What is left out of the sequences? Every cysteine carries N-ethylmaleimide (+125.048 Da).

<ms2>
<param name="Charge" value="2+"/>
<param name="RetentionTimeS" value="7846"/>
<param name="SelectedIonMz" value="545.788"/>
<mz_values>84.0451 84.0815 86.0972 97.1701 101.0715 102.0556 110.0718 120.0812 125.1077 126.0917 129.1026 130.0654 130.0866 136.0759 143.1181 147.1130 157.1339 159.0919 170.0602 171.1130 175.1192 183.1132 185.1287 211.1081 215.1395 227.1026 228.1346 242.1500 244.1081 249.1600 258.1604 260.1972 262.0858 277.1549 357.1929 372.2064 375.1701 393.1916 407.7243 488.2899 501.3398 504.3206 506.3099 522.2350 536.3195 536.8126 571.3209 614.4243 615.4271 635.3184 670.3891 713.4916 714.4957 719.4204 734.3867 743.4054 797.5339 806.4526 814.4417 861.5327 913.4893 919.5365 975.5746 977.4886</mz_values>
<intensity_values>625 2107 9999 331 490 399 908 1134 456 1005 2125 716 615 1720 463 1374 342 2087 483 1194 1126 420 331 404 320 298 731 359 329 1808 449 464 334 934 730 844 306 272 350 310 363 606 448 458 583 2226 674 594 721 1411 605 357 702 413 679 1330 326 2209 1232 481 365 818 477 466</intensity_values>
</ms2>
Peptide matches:
#1 IGWVLEAM[Oxidation]R: 99%
Mods: oxidation on M8
Elemental formula: C49H79N13O13S
Bonds covered: 7 of 8
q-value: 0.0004
Precursor neutral mass: 1089.561 Da
Peak annotations: 175.1192 y1 +R | 393.1916 y3 +AM[Oxidation] | 522.2350 y4 +E | 635.3184 y5 +L | 734.3867 y6 +V | 977.4886 y8 +GW | 171.1130 b2 +IG | 357.1929 b3 +W | 571.3209 y5-CH4SO | 670.3891 y6-CH4SO | 913.4893 y8-CH4SO | 143.1181 a2 | 84.0451 imm E-H2O | 86.0972 imm L/I | 102.0556 imm E | 159.0919 imm W
Apparently also in the isolation window: INM[Oxidation]VIQILK (2+, m/z 544.33): 147.1130 y1 | 228.1346 b2 | 260.1972 y2 | 375.1701 b3 | 501.3398 y4 | 614.4243 y5 | 713.4916 y6

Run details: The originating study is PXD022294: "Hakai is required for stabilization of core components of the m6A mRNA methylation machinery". Sample source (organism): Drosophila melanogaster. Protease: trypsin. The fragmentation method was HCD, and the measurements were made on Q Exactive Plus.